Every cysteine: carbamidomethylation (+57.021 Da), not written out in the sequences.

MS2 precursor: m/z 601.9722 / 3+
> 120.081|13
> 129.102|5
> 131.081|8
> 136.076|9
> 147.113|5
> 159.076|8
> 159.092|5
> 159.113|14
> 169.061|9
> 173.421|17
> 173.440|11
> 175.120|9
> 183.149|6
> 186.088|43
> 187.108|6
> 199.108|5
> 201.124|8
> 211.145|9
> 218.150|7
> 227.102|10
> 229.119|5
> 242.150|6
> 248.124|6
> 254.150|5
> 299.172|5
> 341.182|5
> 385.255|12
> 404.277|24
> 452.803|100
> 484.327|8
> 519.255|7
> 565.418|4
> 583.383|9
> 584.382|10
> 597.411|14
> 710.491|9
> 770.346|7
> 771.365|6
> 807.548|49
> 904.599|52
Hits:
1) SALSVPELTQQMWDAK | 70%
2) none of these | 30%
Neutral mass: 1802.895 Da
Explained peaks: 129.102 [y1-H2O+], 131.081 [a2+], 147.113 [y1+], 159.076 [b2+], 159.092 [W immonium], 201.124 [y2-NH3+], 218.150 [y2+], 254.150 [b3-H2O+], 341.182 [b4-H2O+], 519.255 [y4+]

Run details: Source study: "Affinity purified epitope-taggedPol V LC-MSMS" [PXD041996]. The biological material was derived from Arabidopsis thaliana. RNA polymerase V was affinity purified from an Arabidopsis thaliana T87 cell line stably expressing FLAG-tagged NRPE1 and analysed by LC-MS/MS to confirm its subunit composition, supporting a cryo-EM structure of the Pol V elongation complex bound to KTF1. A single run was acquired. Anti-FLAG affinity purification of Pol V from T87 cells, anion exchange, filter-aided urea/IAA processing, trypsin digestion; C18 nanoLC 60 min gradient, Q Exactive data-dependent top 10 HCD. Sample conditions: strain: T87 cell line; material: cultured cells; genotype: stably expressing 3xFLAG-10xHis-NRPE1 and GFP; extract: anti-FLAG affinity purified Pol V complex; medium: JPL3 medium. Digestion was done with trypsin. Peptides were fragmented with HCD and the spectra were recorded on Q Exactive.